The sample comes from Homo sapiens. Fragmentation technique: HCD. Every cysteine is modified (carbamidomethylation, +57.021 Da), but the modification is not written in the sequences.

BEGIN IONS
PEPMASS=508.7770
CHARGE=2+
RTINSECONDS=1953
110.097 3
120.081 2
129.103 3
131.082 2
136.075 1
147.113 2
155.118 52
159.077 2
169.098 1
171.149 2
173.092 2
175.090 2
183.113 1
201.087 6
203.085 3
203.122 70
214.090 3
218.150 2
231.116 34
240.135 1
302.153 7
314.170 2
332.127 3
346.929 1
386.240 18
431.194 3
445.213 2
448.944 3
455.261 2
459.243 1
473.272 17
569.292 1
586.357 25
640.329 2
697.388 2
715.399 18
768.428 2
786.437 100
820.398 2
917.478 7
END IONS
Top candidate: VMAELSPAAK
Est. probability: 99%
Elemental formula: C44H77N11O14S | Error: +2.2 ppm | Matched intensity: 81% | Backbone bonds with an ion: 8 of 9 | Observed mass: 1015.539 Da | Stretches of unproven order: P7-A8
Peak assignments: 129.103 = y1-H2O; 147.113 = y1; 169.098 = int(PA); 173.092 = int(AE-CO); 175.090 = int(MA-CO); 201.087 = int(AE); 203.085 = int(MA); 203.122 = a2; 218.150 = y2; 231.116 = b2; 240.135 = int(PAA); 302.153 = b3; 314.170 = int(AEL); 332.127 = int(MAE); 386.240 = y4; 431.194 = b4; 445.213 = int(MAEL); 455.261 = y5-H2O; 459.243 = y9++; 473.272 = y5; 586.357 = y6; 697.388 = y7-H2O; 715.399 = y7; 768.428 = y8-H2O; 786.437 = y8; 917.478 = y9